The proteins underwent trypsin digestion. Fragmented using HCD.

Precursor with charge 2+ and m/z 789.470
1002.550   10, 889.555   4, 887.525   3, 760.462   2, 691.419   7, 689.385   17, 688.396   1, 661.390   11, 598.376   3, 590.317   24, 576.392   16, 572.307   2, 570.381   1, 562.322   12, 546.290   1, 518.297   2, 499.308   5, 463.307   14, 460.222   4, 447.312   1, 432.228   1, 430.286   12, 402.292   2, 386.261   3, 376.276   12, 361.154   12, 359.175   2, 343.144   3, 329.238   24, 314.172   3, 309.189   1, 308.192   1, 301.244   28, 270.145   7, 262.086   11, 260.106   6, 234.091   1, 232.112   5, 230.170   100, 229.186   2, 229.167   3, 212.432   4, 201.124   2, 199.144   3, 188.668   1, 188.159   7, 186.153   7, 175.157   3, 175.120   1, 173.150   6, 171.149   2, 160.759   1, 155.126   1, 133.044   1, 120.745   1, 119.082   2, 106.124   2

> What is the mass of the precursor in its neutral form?
1576.925 Da, which is the difference m/z − 1.00728 multiplied by 2.

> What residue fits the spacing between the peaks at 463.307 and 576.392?
The step is 113.085; leucine or isoleucine (L/I) has residue mass 113.084 and matches it.

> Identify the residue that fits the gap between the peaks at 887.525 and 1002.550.
It works out to 115.025, which fits aspartate (D) (residue mass 115.027).

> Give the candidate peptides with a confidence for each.
[+229.1629]-VTC[+57.0215]VVVDISK[+229.1629], 99%

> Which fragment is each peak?
230.170 cleaved tag
301.244 a1
329.238 b1
590.317 b3
689.385 b4
576.392 y3
463.307 y2
430.286 b2
562.322 a3
376.276 y1
361.154 int TC[+57.0215]V
262.086 int TC[+57.0215]
661.390 a4
1002.550 b7
691.419 y4
260.106 int C[+57.0215]V
232.112 int C[+57.0215]V-28
889.555 y6
460.222 int TC[+57.0215]VV
199.144 int VV
314.172 int VVD
887.525 b6
343.144 int TC[+57.0215]V-18
402.292 a2
359.175 int C[+57.0215]VV
572.307 b3-18
171.149 int VV-28
201.124 int IS
234.091 int TC[+57.0215]-28
133.044 imm C(cam)

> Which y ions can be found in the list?
y1, y2, y3, y4 and y6.

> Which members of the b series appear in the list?
b1, b2, b3, b4, b6 and b7.